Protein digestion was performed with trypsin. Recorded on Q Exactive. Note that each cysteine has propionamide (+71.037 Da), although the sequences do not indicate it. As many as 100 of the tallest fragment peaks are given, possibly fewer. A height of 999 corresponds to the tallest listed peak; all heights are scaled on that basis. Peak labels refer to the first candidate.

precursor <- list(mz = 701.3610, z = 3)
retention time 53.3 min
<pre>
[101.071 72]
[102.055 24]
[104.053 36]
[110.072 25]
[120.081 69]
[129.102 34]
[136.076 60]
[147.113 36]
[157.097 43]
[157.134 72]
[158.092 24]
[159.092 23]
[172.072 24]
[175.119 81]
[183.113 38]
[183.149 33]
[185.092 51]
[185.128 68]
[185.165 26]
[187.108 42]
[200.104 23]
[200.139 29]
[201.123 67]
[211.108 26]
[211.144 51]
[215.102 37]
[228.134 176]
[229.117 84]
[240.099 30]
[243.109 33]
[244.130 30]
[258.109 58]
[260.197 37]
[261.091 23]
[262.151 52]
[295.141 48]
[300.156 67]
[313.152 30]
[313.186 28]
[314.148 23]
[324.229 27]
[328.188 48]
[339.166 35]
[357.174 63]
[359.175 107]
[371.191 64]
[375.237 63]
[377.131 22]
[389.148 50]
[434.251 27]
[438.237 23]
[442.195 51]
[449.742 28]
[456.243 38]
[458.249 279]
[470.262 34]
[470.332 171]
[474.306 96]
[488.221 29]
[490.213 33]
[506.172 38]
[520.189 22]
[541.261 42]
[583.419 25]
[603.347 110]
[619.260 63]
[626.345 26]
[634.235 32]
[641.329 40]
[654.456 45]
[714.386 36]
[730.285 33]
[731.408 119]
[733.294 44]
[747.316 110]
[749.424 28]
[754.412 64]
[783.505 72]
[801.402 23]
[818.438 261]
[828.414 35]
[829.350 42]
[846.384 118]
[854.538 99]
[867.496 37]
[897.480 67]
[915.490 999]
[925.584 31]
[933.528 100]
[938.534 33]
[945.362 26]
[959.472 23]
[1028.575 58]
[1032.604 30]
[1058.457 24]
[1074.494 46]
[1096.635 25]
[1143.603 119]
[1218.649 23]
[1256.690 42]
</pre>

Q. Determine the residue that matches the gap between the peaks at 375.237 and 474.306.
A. The residue matching the gap of 99.069 is valine (V), residue mass 99.068.

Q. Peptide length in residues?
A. Length: 18 residues.

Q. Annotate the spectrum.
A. 101.071 is Imm-Q; 102.055 is Imm-E; 104.053 is Imm-M; 157.097 is int(PS-CO); 158.092 is y1-NH3; 175.119 is y1; 183.113 is int(IS-H2O); 183.149 is int(IP-CO); 185.092 is int(PS); 200.139 is a2; 201.123 is int(IS); 211.108 is b2-NH3; 211.144 is int(IP); 228.134 is b2; 229.117 is int(LD); 240.099 is int(EQ-H2O); 258.109 is int(EQ); 261.091 is int(ME); 262.151 is y2; 295.141 is int(PSQ-H2O); 313.152 is int(PSQ); 328.188 is int(VLD); 359.175 is b3; 375.237 is y3; 377.131 is int(NMM); 389.148 is int(MEQ); 442.195 is int(PSQE); 456.243 is int(QVLD); 458.249 is y8(2+); 474.306 is y4; 488.221 is int(MEQV); 490.213 is b4; 506.172 is int(NMME); 520.189 is int(MMEQ); 541.261 is int(PSQEV); 603.347 is y5; 619.260 is b5; 714.386 is y6-NH3; 730.285 is b6-NH3; 731.408 is y6; 747.316 is b6; 818.438 is y7; 846.384 is b7; 897.480 is y8-H2O; 915.490 is y8; 959.472 is b8; 1028.575 is y9; 1074.494 is b9; 1143.603 is y10; 1256.690 is y11

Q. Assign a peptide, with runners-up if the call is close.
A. INMMEQVLDIPSQEVISR (prob. 99%)
Apparently also in the isolation window: ALDAVIASVTDSLK (2+, m/z 701.90): 147.113 is y1; 185.128 is b2; 260.197 is y2; 300.156 is b3; 371.191 is b4; 470.262 is b5; 933.528 is y9